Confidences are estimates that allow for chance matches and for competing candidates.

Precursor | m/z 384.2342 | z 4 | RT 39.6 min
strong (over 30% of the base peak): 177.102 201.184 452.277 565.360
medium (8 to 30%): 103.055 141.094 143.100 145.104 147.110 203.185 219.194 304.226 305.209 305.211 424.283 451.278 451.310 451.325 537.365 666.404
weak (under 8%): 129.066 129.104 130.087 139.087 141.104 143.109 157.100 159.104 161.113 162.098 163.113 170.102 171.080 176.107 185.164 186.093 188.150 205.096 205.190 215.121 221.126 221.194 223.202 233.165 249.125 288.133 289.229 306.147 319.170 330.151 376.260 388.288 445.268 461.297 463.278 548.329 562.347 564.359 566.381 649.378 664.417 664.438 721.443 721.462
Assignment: [iTRAQ8plex]-FLVGFTNK[iTRAQ8plex] (prob. 99%)
PTMs: an iTRAQ 8-plex tag on the N-terminus and an iTRAQ 8-plex tag on K8 | Molecular formula: C59[13C]14H116N16[15N]2O17 | Precursor mass error: -6.5 ppm | Matched intensity: 40% | Cleavages seen: 6 of 7 | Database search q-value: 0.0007 | Taxon: Mus musculus | Order not shown by the fragments: T6-N7
Peak annotations:
452.277	b1
565.360	b2
305.211	cleaved tag
424.283	a1
451.325	y1
537.365	a2
666.404	y3
548.329	y2-NH3
721.462	b4
306.147	int(GFT)
664.438	b3
649.378	y3-NH3
288.133	int(GFT-H2O)

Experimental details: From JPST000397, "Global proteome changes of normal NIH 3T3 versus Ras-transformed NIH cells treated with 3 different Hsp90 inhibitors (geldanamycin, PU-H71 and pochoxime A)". Source species: Mus musculus. Sample conditions: material: cultured fibroblast cells; time: 24 h treatment; medium: DMEM with 10% fetal bovine serum; mixed in run: normal NIH-3T3 and Ras-transformed NIH-3T3 cells treated with vehicle (DMSO), geldanamycin, PU-H71 or pochoxime A. The peptides come from proteins digested with trypsin. The measurements were made on TripleTOF 5600.